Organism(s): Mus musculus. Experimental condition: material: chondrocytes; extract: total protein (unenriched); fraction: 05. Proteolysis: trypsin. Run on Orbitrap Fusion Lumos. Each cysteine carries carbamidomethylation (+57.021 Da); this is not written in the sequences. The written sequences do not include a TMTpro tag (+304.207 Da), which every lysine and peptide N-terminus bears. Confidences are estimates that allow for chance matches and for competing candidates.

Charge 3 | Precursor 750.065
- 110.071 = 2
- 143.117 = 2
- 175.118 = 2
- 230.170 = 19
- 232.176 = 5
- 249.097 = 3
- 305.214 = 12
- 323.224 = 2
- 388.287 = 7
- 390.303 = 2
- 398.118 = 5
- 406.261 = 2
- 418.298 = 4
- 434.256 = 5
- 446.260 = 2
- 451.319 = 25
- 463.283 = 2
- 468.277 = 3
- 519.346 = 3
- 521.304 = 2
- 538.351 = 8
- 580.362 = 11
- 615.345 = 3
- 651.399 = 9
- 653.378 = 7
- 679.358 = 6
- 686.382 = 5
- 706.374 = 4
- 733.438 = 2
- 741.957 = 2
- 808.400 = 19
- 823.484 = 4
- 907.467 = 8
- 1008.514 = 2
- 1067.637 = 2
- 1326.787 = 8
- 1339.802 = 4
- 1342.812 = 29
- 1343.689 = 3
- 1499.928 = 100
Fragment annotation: whole tag 305.214 | b1 406.261 | y1 451.319 | b2 463.283 | y2 538.351 | y3 653.378 | b4 679.358 | b5 808.400 | y5 823.484 | b6 907.467 | b7 1008.514
ID: TGSEEVTSQTTGIDSK
Certainty: confident
Not ruled out: none in contention
Chemical formula: C81[13C]14H160N20[15N]4O37; Theoretical neutral mass: 2247.1727 Da; Intensity explained: 28%; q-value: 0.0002; Protein: Uncharacterized protein (1810009N02Rik, Q9D927); Residues: 215-230; Organism: Mus musculus; Residues whose order the peaks leave open: S3-E4, S8-T11, G12-I13